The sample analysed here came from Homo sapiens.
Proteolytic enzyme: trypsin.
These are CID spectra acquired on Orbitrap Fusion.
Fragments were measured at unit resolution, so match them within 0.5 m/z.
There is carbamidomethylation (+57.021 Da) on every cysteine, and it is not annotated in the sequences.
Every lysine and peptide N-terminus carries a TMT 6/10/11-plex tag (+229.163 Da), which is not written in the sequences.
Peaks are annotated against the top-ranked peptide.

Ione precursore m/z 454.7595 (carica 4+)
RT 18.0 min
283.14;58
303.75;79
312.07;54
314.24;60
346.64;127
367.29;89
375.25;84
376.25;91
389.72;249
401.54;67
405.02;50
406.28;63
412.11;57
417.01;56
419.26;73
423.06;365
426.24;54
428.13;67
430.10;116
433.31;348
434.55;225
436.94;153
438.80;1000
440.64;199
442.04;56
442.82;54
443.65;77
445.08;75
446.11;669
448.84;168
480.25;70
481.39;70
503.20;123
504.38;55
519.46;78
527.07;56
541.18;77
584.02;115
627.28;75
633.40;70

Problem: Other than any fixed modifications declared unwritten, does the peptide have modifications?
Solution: Yes, namely oxidation on M7.

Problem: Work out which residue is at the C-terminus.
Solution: Arginine, written R.

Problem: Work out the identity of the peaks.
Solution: y3 = 375.25, y4 = 503.20, y8+++ = 423.06, b1 = 367.29, b5+++ = 346.64, b6++ = 584.02, b7+++ = 438.80, y4 M+1 = 504.38

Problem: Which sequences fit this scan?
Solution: HALKEEM[Oxidation]QSLR
Posterior probability: 98%

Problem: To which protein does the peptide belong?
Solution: Junction-mediating and -regulatory protein (JMY, Q8N9B5), residues 504 to 514.

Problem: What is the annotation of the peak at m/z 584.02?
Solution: m/z 584.02, ion b6++, the first 6 residues (HALKEE), charge 2+.

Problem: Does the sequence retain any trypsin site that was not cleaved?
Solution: Cleavage was missed after K4, for a total of 1.

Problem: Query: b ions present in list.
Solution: b1, b5, b6 and b7.